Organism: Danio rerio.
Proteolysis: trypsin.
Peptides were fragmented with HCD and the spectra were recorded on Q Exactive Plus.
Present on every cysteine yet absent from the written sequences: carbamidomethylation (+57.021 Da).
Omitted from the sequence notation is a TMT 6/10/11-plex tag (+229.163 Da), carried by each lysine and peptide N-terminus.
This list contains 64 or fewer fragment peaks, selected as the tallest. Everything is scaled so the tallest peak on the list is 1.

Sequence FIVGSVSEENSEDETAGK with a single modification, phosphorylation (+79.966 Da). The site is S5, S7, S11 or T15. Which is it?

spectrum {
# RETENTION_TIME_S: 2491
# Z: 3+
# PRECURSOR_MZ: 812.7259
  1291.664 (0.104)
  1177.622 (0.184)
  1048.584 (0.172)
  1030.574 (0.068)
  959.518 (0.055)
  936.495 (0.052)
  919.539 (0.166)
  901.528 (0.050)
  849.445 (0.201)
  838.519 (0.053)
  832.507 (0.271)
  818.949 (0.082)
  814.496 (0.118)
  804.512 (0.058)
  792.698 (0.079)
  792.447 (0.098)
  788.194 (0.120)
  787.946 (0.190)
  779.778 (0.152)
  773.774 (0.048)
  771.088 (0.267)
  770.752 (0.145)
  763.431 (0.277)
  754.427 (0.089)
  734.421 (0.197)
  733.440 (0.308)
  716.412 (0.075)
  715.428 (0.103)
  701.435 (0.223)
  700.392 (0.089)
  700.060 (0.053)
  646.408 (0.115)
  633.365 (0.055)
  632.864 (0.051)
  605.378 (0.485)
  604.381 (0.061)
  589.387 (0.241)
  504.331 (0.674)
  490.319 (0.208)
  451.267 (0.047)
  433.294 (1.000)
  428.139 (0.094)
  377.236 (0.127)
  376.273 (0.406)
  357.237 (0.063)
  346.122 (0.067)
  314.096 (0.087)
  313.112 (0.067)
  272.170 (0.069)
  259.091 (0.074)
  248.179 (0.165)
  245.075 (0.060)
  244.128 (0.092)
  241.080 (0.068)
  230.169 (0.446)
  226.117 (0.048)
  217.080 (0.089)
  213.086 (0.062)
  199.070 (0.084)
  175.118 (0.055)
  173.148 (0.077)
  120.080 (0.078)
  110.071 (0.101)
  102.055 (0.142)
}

The assignment to S11 agrees with b7 at 919.539, b8 at 1048.584 and b9 at 1177.622, while the assignment to S7 does not. The assignment to S11 agrees with y4 at 605.378, y5 at 734.421 and y6 at 849.445, while the assignment to T15 does not. A modification at S11 accounts for b5 at 733.440, b6 at 832.507 and b9 at 1177.622, whereas one at S5 does not. S11 is the modified position, so the peptide reads FIVGSVSEENS(ph)EDETAGK.

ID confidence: 0.99
What each peak is: 102.055: Imm-E; 120.080: Imm-F; 199.070: SE-H2O internal; 217.080: SE internal; 226.117: VGS-H2O internal; 230.169: intact tag; 241.080: EE-H2O internal; 244.128: VGS internal; 245.075: ED internal; 259.091: EE internal; 346.122: SEE internal; 376.273: y1; 377.236: b1; 433.294: y2; 490.319: b2; 504.331: y3; 589.387: b3; 605.378: y4; 646.408: b4; 715.428: b5-H2O; 716.412: y5-H2O; 733.440: b5; 734.421: y5; 804.512: a6; 814.496: b6-H2O; 832.507: b6; 849.445: y6; 901.528: b7-H2O; 919.539: b7; 1030.574: b8-H2O; 1048.584: b8; 1177.622: b9; 1291.664: b10